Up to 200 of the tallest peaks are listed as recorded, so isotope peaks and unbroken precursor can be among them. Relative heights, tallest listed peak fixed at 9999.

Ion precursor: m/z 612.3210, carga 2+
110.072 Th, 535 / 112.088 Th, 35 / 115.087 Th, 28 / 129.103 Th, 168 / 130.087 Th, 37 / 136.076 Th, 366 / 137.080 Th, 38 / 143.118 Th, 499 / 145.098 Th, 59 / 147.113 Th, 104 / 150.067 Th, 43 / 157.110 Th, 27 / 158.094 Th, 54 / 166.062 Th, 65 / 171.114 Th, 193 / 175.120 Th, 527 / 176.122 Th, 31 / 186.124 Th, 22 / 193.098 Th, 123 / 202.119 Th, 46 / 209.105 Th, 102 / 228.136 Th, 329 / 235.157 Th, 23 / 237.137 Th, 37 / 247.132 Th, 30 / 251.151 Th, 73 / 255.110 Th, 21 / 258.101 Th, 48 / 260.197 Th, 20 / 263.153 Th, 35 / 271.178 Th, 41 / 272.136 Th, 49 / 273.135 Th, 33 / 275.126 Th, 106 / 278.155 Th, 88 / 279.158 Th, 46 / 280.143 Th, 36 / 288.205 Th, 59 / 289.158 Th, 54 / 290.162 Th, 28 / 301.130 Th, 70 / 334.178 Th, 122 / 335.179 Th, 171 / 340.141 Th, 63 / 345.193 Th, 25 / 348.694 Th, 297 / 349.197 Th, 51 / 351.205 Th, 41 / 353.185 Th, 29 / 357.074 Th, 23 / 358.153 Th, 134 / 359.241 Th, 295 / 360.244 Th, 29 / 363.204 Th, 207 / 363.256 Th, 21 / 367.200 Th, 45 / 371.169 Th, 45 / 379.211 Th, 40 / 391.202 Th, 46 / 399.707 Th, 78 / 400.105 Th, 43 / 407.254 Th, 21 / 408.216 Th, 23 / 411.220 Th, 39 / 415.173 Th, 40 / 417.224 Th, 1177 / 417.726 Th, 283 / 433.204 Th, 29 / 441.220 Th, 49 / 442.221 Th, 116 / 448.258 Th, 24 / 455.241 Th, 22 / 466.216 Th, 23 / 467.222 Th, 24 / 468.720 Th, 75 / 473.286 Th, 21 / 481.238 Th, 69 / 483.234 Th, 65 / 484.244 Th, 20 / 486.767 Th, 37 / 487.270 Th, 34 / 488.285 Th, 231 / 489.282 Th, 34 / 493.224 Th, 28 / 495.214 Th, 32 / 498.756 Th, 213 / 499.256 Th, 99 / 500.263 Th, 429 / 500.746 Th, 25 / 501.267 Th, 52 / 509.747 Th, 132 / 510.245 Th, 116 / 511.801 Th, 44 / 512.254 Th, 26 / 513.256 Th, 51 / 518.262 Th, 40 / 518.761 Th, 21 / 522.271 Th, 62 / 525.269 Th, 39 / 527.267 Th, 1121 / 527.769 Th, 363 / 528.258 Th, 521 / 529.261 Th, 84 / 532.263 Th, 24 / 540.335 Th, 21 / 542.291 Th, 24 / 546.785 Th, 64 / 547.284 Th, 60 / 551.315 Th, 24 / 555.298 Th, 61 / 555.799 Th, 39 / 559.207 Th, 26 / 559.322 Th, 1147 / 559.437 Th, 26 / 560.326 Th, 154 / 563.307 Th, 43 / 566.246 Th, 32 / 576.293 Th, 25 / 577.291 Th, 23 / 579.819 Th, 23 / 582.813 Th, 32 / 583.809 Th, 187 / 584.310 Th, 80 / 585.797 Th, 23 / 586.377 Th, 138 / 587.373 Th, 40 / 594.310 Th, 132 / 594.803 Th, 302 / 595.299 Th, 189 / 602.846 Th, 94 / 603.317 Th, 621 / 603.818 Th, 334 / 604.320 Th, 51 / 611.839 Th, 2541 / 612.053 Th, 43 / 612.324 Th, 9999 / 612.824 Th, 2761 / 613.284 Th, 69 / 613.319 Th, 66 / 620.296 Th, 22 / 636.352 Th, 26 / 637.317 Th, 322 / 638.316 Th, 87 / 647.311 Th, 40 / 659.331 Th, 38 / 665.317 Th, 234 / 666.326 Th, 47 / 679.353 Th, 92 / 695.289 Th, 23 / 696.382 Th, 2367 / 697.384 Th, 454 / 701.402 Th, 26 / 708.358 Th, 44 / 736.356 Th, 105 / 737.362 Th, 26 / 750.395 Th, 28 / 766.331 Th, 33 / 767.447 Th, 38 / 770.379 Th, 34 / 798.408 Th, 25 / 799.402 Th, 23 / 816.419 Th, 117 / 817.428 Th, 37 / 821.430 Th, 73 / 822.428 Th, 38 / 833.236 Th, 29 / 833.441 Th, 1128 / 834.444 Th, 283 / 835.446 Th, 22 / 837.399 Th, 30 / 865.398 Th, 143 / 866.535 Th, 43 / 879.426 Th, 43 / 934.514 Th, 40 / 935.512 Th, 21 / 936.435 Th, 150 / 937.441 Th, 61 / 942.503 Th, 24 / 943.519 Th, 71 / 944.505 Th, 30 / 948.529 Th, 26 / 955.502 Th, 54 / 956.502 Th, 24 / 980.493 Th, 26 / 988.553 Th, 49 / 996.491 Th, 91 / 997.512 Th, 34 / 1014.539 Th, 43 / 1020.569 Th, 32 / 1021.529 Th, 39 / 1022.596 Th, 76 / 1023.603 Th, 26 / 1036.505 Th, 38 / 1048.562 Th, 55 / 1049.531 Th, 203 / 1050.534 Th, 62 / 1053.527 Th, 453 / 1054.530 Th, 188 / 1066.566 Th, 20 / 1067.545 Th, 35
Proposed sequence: GIGYHHAEALR
Certainty: high, 99%
Mods: none
Molecular formula: C54H82N18O15
Precursor mass error: +5.5 ppm
Intensity explained: 77%
Bond coverage: 10 of 10
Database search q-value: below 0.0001
From protein: 3-octaprenyl-4-hydroxybenzoate carboxy-lyase family protein (DVU_2320, Q729N0)
Protein positions: 192-202
Protein's organism: Nitratidesulfovibrio vulgaris
Neutral mass: 1222.627 Da
Order not fixed by the main ion series: none
Ion assignments: 612.32 -> prec++; 612.82 -> prec++ isotope; 696.38 -> y6; 417.22 -> y7++; 559.32 -> y5; 833.44 -> y7; 527.27 -> y9++; 603.32 -> prec-H2O++; 110.07 -> H immonium; 175.12 -> y1; 528.26 -> b5; 143.12 -> a2; 697.38 -> y6 isotope; 1053.53 -> y9; 500.26 -> a5; 136.08 -> Y immonium; 527.77 -> y9++ isotope; 603.82 -> prec-H2O++ isotope; 228.14 -> b3; 348.69 -> y6++; 359.24 -> y3; 417.73 -> y7++ isotope; 834.44 -> y7 isotope; 665.32 -> b6; 488.29 -> y4; 498.76 -> y8++; 363.20 -> a4; 171.11 -> b2; 1054.53 -> y9 isotope; 583.81 -> y10++; 560.33 -> y5 isotope; 936.44 -> b9; 865.40 -> b8; 358.15 -> GYH internal; 334.18 -> IGY internal; 816.42 -> y7-NH3; 275.13 -> HH internal; 736.36 -> b7; 209.11 -> HA internal; 499.26 -> y8++ isotope; 679.35 -> y6-NH3; 529.26 -> b5 isotope; 584.31 -> y10++ isotope; 468.72 -> b9++; 301.13 -> YH internal; 937.44 -> b9 isotope; 288.21 -> y2; 158.09 -> y1-NH3; 501.27 -> a5 isotope; 349.20 -> y6++ isotope; 604.32 -> prec-H2O++ 2nd isotope; 666.33 -> b6 isotope; 391.20 -> b4; 708.36 -> a7; 271.18 -> y2-NH3; 518.26 -> y9-H2O++; 647.31 -> b6-H2O; 525.27 -> b10++; 137.08 -> Y immonium isotope; 1036.51 -> y9-NH3; 817.43 -> y7-NH3 isotope; 112.09 -> R-NH3 immonium; 273.14 -> YH-CO internal; 495.21 -> GYHH internal; 176.12 -> y1 isotope; 247.13 -> HH-CO internal; 837.40 -> a8; 433.20 -> b8++; 360.24 -> y3 isotope; 157.11 -> y1-H2O; 737.36 -> b7 isotope; 542.29 -> y5-NH3; 408.22 -> y7-H2O++; 835.45 -> y7 2nd isotope; 518.76 -> y9-H2O++ isotope

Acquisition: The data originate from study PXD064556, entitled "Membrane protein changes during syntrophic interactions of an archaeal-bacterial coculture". Species listed for the study: Nitratidesulfovibrio vulgaris str. Hildenborough and Methanococcus maripaludis S2. Recorded for this sample: material: whole cells; medium: CCMA medium, anaerobic, 37 °C; time: stationary phase. Protein digestion was performed with trypsin. Which instrument and fragmentation? Orbitrap Exploris 480 and HCD.